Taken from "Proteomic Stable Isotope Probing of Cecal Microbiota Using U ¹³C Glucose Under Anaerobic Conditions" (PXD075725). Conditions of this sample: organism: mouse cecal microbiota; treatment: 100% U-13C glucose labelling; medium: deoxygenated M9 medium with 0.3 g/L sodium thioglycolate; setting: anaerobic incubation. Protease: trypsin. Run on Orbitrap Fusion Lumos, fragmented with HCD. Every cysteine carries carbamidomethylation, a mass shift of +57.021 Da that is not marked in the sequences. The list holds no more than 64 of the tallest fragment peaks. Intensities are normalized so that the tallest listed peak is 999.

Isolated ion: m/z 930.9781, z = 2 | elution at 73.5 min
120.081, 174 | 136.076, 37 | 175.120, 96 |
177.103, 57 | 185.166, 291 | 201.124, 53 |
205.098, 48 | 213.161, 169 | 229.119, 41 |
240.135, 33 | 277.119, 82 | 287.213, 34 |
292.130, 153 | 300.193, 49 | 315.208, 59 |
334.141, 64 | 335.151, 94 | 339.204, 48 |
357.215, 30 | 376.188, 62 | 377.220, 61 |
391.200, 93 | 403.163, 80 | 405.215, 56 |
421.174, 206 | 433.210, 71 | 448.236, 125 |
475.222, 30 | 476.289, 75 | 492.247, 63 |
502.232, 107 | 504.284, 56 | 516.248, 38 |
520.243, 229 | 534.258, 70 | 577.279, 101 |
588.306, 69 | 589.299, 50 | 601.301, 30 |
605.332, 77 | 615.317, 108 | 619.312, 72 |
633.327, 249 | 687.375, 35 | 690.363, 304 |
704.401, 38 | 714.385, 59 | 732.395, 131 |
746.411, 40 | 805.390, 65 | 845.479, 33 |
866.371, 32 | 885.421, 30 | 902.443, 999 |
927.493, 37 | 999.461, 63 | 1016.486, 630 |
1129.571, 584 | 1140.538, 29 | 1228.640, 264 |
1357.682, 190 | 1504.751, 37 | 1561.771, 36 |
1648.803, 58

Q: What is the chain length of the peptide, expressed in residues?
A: It has 16 residues.

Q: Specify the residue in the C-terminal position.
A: That is arginine (R).

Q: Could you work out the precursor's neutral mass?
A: From (m/z − 1.00728) × 2 we get 1859.942 Da.

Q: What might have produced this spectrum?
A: VLSGFEVLNPDLEICR
Certainty: 0.99

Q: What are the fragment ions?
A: 120.08: imm(F), 175.12: y1+, 177.10: internal-GF-CO, 185.17: a2+, 201.12: internal-LS, 205.10: internal-GF, 213.16: b2+, 229.12: internal-EV, 277.12: internal-FE, 292.13: internal-SGF, 300.19: b3+, 334.14: internal-GFE, 335.15: y2+, 339.20: b4-H2O+, 357.22: b4+, 376.19: internal-FEV, 403.16: internal-EIC, 405.22: internal-LSGF, 421.17: internal-SGFE, 433.21: internal-GFEV, 448.24: y3+, 476.29: a5+, 504.28: b5+, 516.25: internal-LEIC, 577.28: y4+, 605.33: a6+, 615.32: b6-H2O+, 633.33: b6+, 690.36: y5+, 704.40: a7+, 714.39: b7-H2O+, 732.40: b7+, 805.39: y6+, 845.48: b8+, 885.42: y7-NH3+, 902.44: y7+, 999.46: y8-NH3+, 1016.49: y8+, 1129.57: y9+, 1228.64: y10+, 1357.68: y11+, 1504.75: y12+, 1561.77: y13+, 1648.80: y14+

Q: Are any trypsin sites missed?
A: None present.

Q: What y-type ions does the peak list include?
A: y1, y2, y3, y4, y5, y6, y7, y8, y9, y10, y11, y12, y13 and y14.